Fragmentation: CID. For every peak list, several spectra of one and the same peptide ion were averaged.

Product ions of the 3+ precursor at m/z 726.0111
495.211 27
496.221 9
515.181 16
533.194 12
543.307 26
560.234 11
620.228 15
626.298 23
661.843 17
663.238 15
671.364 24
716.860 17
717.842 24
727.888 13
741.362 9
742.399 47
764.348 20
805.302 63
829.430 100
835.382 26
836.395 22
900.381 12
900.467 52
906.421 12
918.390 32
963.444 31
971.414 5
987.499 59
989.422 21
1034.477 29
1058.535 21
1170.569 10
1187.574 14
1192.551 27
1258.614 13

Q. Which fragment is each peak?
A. 515.181 = b5-H2O, 533.194 = b5, 543.307 = y5, 620.228 = b6, 671.364 = y6, 742.399 = y7, 805.302 = b8, 829.430 = y8, 900.381 = b9-H2O, 900.467 = y9, 918.390 = b9, 971.414 = b10-H2O, 987.499 = y10, 989.422 = b10, 1058.535 = y11, 1187.574 = y12, 1258.614 = y13

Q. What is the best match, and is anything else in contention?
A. AAC[Carbamidomethyl]TESANIAEASASAQTPTPK
Assignment confidence: 0.99